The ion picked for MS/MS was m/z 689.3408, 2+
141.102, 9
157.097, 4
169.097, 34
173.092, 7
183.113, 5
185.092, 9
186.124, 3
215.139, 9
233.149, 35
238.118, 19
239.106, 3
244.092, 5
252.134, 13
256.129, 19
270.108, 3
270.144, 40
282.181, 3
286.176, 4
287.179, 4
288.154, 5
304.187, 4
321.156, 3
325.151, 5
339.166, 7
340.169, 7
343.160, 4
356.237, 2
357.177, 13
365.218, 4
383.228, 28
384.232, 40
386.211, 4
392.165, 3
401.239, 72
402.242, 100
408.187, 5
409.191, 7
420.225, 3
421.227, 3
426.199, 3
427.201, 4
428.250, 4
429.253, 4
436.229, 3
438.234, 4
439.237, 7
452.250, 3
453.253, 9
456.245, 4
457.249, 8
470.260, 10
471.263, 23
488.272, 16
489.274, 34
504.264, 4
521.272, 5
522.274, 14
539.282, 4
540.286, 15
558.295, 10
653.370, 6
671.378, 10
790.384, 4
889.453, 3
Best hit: HQGLPQEVLNEN
Confidence: speculative, 30%
Neutral mass: 1376.667 Da
Ion assignments: y2-H2O 244.092, b4 436.229, b7 790.384, b8 889.453

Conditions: The sample analysed here came from Homo sapiens. The sample: strain: SMS-CTR; material: rhabdomyosarcoma cell line; genotype: HRAS Q61K mutant; extract: multiplexed kinase inhibitor bead enrichment. Digestion protease: trypsin. Instrument: Q Exactive HF; fragmentation: HCD.